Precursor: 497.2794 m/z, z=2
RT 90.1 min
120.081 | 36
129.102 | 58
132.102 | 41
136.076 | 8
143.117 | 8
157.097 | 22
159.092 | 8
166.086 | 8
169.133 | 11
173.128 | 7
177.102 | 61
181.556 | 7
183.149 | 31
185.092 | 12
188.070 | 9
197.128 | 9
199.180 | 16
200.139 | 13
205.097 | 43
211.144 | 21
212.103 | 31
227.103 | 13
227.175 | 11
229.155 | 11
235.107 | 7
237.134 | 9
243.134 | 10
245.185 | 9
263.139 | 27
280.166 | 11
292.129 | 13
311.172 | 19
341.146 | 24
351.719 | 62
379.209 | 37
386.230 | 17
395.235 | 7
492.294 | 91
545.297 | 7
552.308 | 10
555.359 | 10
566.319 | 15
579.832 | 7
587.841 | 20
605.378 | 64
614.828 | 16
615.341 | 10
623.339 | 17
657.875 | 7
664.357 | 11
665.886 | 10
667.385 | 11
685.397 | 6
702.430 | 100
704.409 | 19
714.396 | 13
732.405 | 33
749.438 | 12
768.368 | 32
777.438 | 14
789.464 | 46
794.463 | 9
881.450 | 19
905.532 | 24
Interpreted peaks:
| m/z | ion |
|---|---|
| 702.430 | y6 |
| 492.294 | y4 |
| 605.378 | y5 |
| 351.719 | y6 2+ |
| 177.102 | a2 |
| 789.464 | y7 |
| 205.097 | b2 |
| 379.209 | y3 |
| 120.081 | immonium F |
| 183.149 | internal PI-CO |
| 157.097 | internal SP-CO |
| 211.144 | internal PI |
| 386.230 | y7-H2O 2+ |
| 199.180 | internal II-CO |
| 292.129 | b3 |
| 185.092 | internal SP |
| 227.175 | internal II |
| 166.086 | y1 |
| 395.235 | y7 2+ |
| 235.107 | internal FS |
| 685.397 | y6-NH3 |
Shortlist: {"GFSPIIGRF": "99%"}
Molecular formula: C48H72N12O11; Monoisotopic mass: 992.5444 Da; Matched intensity: 52%; Bond coverage: 6 of 8; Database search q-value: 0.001; From protein: Neuropilin and tolloid-like protein 1 (NETO1, Q8TDF5); Protein positions: 109-117; Species: Homo sapiens; Measured neutral mass: 992.544 Da

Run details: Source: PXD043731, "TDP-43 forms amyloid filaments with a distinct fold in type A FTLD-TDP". The analysed material came from Homo sapiens. Protease for the digest: chymotrypsin. The spectra come from Orbitrap Eclipse, and fragmentation was by HCD.